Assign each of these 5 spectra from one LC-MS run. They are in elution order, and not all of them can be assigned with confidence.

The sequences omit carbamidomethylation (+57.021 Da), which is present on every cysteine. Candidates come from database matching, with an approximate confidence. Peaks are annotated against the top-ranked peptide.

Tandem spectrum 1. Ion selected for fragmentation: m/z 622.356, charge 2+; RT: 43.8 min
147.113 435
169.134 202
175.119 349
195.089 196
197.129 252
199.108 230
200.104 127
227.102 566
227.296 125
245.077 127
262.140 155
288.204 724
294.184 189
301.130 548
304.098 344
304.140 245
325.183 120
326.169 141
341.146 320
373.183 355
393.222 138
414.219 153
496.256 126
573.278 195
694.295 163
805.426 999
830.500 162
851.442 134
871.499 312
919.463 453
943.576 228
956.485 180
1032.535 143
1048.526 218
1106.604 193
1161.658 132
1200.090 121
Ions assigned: 147.113: y1, 830.500: y7, 943.576: y8, 301.130: b2, 414.219: b3
Top hit: YHILQESLIK
Confidence in the match: about even, 50%
Precursor neutral mass: 1242.697 Da

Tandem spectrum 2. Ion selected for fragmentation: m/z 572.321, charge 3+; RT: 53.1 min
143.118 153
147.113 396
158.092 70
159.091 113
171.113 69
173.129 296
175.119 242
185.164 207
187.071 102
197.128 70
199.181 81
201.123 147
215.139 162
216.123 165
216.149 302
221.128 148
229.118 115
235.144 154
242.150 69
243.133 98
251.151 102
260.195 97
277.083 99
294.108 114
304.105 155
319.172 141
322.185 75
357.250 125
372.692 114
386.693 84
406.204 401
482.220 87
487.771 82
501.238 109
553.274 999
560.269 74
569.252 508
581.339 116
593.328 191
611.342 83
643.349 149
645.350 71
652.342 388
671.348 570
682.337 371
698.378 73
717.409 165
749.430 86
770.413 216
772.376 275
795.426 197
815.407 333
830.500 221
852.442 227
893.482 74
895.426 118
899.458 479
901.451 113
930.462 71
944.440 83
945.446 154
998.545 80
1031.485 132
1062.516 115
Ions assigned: 147.113: y1, 260.195: y2, 717.409: y6, 830.500: y7, 201.123: b2, 772.376: b6, 386.693: b6++, 998.545: b8, 173.129: a2
Top hit: SIDRYHILQESLIK
Confidence in the match: highly likely, 90%
Molecular formula: C77H127N21O23
Share of listed intensity explained: 15%
Source protein: Myotubularin-related protein 9 (MTMR9, A7MB43)
Location: 267-280
Species: Bos taurus
Precursor neutral mass: 1713.941 Da

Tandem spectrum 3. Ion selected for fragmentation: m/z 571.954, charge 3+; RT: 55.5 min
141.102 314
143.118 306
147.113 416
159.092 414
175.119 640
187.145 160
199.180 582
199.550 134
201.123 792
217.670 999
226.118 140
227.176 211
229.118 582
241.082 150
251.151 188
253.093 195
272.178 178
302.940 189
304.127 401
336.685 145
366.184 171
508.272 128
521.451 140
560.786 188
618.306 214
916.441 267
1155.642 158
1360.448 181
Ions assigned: 175.119: y1, 336.685: y5++, 560.786: y9++, 618.306: y10++, 229.118: b2, 508.272: y4-NH3, 201.123: a2
Top hit: DLIHDVSFDFHGRR
Confidence in the match: highly likely, 90%
Molecular formula: C76H112N24O22
Share of listed intensity explained: 31%
Source protein: Nucleoporin SEH1 (SEH1L, A7YY75)
Location: 13-26
Species: Bos taurus
Precursor neutral mass: 1712.840 Da

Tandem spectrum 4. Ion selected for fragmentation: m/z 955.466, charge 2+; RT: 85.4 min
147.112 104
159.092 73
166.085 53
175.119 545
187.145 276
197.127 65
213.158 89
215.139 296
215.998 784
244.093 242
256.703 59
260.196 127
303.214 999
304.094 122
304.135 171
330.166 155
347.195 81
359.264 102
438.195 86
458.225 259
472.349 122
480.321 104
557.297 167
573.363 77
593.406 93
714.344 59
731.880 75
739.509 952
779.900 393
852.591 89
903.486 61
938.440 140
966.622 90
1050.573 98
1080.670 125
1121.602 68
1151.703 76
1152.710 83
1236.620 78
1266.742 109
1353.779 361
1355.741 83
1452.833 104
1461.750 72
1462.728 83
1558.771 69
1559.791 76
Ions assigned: 175.119: y1, 1050.573: y8, 1121.602: y9, 1236.620: y10, 1461.750: y12, 1558.771: y13, 779.900: y13++, 159.092: immonium W
Top hit: YGMPPQDAFTTQWLVR
Confidence in the match: highly likely, 90%
Molecular formula: C88H128N22O24S
Share of listed intensity explained: 16%
Source protein: Chromodomain-helicase-DNA-binding protein 4 (CHD4, F1N3F6)
Location: 1459-1474
Species: Bos taurus
Precursor neutral mass: 1908.917 Da

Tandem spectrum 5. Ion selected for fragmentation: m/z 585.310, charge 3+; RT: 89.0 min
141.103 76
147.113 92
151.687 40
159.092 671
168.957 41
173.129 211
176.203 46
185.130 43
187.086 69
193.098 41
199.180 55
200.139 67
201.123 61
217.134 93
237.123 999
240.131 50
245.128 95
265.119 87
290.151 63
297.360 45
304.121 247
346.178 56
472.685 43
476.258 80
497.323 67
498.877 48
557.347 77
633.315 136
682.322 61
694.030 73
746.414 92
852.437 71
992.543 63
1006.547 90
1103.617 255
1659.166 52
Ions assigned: 147.113: y1, 633.315: y5, 746.414: y6, 1006.547: y8, 1103.617: y9, 265.119: b2, 237.123: a2, 173.129: int SL-CO, 201.123: int SL, 217.134: int PF-CO, 245.128: int PF, 159.092: immonium W
Top hit: TYSLWPFLLDDQKK
Confidence in the match: highly likely, 90%
Molecular formula: C84H124N18O23
Share of listed intensity explained: 65%
Source protein: Myotubularin related protein 6 (MTMR6, A0AAA9S5S3)
Location: 492-505
Species: Bos taurus
Precursor neutral mass: 1752.908 Da

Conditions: The analysed material came from Bos taurus. Enzyme: trypsin. Mass spectrometer Q Exactive HF, fragmentation HCD.